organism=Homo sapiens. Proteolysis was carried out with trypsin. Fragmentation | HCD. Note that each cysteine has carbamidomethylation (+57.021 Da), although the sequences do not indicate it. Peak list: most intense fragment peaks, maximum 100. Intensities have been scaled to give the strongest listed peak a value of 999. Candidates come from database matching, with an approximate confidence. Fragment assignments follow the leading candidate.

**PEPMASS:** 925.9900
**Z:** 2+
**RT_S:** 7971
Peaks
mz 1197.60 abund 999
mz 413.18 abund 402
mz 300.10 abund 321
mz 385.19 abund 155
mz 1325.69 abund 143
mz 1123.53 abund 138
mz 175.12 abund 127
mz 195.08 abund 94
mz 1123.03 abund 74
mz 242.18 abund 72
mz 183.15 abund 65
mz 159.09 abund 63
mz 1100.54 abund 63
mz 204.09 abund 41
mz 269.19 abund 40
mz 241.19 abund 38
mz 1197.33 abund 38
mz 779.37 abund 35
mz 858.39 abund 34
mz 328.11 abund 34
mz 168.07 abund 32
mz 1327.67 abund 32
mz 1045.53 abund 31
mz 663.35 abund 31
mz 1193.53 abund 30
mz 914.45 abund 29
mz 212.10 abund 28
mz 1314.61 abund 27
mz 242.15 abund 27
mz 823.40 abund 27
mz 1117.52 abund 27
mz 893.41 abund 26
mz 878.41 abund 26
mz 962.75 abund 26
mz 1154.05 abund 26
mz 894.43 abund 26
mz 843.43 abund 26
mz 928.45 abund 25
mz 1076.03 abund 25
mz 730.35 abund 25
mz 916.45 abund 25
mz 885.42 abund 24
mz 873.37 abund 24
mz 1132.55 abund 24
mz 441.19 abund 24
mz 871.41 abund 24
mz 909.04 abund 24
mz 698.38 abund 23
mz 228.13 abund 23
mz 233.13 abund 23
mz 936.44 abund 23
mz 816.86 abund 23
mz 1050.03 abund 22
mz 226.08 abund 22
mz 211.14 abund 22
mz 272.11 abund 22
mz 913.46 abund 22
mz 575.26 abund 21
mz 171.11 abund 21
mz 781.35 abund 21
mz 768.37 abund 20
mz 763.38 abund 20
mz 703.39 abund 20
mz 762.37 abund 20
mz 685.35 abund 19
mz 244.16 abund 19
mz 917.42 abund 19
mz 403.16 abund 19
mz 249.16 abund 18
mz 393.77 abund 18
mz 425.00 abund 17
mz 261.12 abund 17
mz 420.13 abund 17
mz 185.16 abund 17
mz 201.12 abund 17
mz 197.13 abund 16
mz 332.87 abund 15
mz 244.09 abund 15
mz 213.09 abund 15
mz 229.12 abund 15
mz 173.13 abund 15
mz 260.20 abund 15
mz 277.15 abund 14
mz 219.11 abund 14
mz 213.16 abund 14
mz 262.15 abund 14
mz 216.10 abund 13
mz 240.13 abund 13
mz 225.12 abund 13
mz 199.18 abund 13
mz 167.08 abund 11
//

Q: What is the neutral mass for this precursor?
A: 1849.965 Da, calculated as (m/z − 1.00728) × 2.

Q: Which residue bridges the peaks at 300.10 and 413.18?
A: For a gap of 113.08, the match is leucine or isoleucine (L/I), with residue mass 113.08.

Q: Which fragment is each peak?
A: 175.12 (y1+ +R) | 730.35 (y6+) | 843.43 (y7+ +L) | 1100.54 (y9+ +WA) | 1197.60 (y10+ +P) | 1325.69 (y11+ +K) | 663.35 (y11++) | 300.10 (b2+ +[+42.0106]-CP) | 413.18 (b3+ +L) | 272.11 (a2+) | 385.19 (a3+) | 183.15 (internal PL-CO) | 211.14 (internal PL) | 242.18 (internal LK) | 159.09 (immonium W)

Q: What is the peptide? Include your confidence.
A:
* [+42.0106]-CPLLKPWALTFSYGR [high]

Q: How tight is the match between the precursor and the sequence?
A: Using the theoretical m/z of 925.9847, one obtains an error of +5.7 ppm.

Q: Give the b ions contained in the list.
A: b2 and b3.